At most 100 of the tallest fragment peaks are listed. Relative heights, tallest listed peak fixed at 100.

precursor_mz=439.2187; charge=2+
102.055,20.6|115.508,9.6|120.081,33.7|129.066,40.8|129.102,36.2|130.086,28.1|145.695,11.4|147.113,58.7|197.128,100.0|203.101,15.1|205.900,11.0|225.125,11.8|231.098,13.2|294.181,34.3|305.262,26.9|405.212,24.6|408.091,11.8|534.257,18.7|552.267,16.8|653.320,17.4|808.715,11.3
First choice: (-17.03)-QITEEFK (98%)
Mods: cyclisation to pyroglutamate on the N-terminus | Theoretical neutral mass: 876.4229 Da | Mass error: -0.1 ppm | Bond coverage: 4 of 6 | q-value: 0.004 | Protein match: ABC transporter substrate-binding protein (ttg2D, Q0K680) | Location: 96-102 | Protein's organism: Cupriavidus necator | Observed mass: 876.423 Da | Order not fixed by the main ion series: Q1-I2
Interpreted peaks:
m/z 147.113: y1
m/z 294.181: y2
m/z 552.267: y4
m/z 653.320: y5
m/z 225.125: b2
m/z 129.102: y1-H2O
m/z 130.086: y1-NH3
m/z 405.212: y3-H2O
m/z 534.257: y4-H2O
m/z 197.128: a2
m/z 231.098: int TE
m/z 102.055: immonium E
m/z 120.081: immonium F

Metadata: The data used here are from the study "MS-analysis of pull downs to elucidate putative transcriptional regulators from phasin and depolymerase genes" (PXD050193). The sample is from Cupriavidus necator H16. Conditions of this sample: strain: Re2058/pCB113 (derived from H16); material: promoter pull-down eluate from crude protein extract; medium: mineral salts medium with canola oil and urea; treatment: promoter DNA pull-down. The sample was digested using trypsin. The experiment used Q Exactive HF as its mass spectrometer. These are deconvoluted peaks, so an ion of higher charge, the precursor included, can appear at its 1+ m/z.